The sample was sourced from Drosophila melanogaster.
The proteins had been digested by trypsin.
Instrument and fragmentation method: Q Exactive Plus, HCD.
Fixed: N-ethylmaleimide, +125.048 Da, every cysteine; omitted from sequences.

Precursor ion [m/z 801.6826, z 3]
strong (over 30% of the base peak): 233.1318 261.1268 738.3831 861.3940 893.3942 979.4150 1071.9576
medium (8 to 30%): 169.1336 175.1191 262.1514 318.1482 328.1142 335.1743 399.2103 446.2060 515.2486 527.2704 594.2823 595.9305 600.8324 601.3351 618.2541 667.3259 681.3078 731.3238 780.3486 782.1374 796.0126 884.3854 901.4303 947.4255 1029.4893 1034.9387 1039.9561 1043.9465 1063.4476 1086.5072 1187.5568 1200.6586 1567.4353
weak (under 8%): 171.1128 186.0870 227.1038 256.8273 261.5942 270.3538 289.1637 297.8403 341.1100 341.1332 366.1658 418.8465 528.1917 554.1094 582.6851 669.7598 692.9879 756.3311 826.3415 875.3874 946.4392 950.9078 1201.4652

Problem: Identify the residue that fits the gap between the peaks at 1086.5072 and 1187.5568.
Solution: A difference of 101.0496 is observed; it matches threonine (T), residue mass 101.0477.

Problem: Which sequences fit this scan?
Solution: M[+15.9949]IGQGDPEGDEATGGAGLGM[+15.9949]GAHSR
P(correct): 99%
Also possible: none in contention

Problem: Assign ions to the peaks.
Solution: 171.11 -> internal IG, 175.12 -> y1+, 186.09 -> internal GQ, 227.10 -> internal PE, 233.13 -> a2+, 261.13 -> b2+, 262.15 -> y2+, 318.15 -> b3+, 366.17 -> y7++, 399.21 -> y3+, 446.21 -> b4+, 515.25 -> y11++, 527.27 -> y5+, 528.19 -> internal PEGDE, 594.28 -> y13++, 618.25 -> b6+, 667.33 -> y7-CH4SO+, 731.32 -> y7+, 780.35 -> y17++, 796.01 -> precursor-NH3+++, 826.34 -> b8-H2O+, 861.39 -> y19-CH4SO++, 884.39 -> y19-H2O++, 893.39 -> y19++, 901.43 -> y9+, 947.43 -> y21-CH4SO++, 950.91 -> y20++, 979.42 -> y21++, 1029.49 -> y11+, 1034.94 -> y22-NH3++, 1039.96 -> y23-CH4SO++, 1063.45 -> y23-NH3++, 1071.96 -> y23++, 1086.51 -> y12+, 1187.56 -> y13+

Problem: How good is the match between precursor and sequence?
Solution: The error is +1.4 ppm relative to the theoretical m/z of 801.6815.

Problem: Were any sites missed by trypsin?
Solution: Missed sites: 0.

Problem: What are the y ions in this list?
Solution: y1, y2, y3, y5, y7, y9, y11, y12, y13, y17, y19, y20, y21 and y23.